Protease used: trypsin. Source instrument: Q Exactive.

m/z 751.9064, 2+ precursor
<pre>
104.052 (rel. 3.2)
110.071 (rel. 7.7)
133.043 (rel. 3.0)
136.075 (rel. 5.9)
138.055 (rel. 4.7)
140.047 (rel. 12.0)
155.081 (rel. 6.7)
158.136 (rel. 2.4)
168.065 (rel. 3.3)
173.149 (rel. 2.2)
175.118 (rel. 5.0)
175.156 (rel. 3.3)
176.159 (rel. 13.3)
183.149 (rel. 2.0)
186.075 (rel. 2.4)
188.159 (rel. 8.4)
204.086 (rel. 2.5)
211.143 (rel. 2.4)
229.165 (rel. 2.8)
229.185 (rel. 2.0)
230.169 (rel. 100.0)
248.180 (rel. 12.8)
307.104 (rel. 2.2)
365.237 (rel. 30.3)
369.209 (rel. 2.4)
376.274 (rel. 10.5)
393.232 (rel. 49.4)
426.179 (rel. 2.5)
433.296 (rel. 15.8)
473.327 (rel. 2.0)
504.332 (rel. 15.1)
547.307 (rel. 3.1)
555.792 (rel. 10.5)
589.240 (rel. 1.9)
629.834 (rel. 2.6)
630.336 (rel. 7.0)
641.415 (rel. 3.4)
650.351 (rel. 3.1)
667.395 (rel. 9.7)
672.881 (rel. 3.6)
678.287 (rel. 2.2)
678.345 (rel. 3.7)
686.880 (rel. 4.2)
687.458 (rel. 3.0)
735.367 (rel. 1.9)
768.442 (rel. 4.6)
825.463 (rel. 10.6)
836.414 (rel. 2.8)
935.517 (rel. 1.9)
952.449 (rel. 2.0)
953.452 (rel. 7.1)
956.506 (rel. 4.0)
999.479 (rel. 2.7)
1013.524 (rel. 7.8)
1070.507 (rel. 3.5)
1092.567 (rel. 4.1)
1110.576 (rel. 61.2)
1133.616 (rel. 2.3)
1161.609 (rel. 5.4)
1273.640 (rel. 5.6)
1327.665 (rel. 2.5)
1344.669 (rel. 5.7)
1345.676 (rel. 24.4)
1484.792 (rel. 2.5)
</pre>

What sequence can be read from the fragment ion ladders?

The 2+ precursor ion, m/z 751.9064, has neutral mass 1501.798 Da.

y series, read from the C-terminus, starting from water plus a proton (19.018):
y1 376.274: +357.256 = K(+229.16)
y2 433.296: +57.022 = G
y3 504.332: +71.036 = A
y4 667.395: +163.063 = Y
y5 768.442: +101.047 = T
y6 825.463: +57.021 = G
y7 956.506: +131.043 = M
y8 1013.524: +57.018 = G
y9 1110.576: +97.052 = P
From the final y ion to the full peptide (MH+): 392.23 = Y with the terminal +229.16

b series | from N-terminus | start H+ (1.007):
b1 393.232: +392.225 = Y with the terminal +229.16
b3 547.307: +154.075 = a gap that could be G + P
b4 678.345: +131.038 = M
b5 735.367: +57.022 = G
b6 836.414: +101.047 = T
b7 999.479: +163.065 = Y
b8 1070.507: +71.028 = A
Subtract the last b ion from the whole peptide (MH+, less water): 414.29 = a gap that could be G + K(+229.16)

Spectrum assigned to [TMT6plex]-YPGMGTYAGK[TMT6plex] (calc. 1501.800 Da).

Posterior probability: 0.99
Assignments:
ion	m/z
y(1)	376.274
y(2)	433.296
y(3)	504.332
y(4)	667.395
y(5)	768.442
y(6)	825.463
y(7)	956.506
y(8)	1013.524
y(9)	1110.576
y(9) 2+	555.792
b(1)	393.232
b(3)	547.307
b(4)	678.345
b(5)	735.367
b(6)	836.414
b(7)	999.479
b(8)	1070.507
y(9)-H2O	1092.567
a(1)	365.237
a(4)	650.351
int PG	155.081
imm M	104.052
imm Y	136.075
cleaved tag	230.169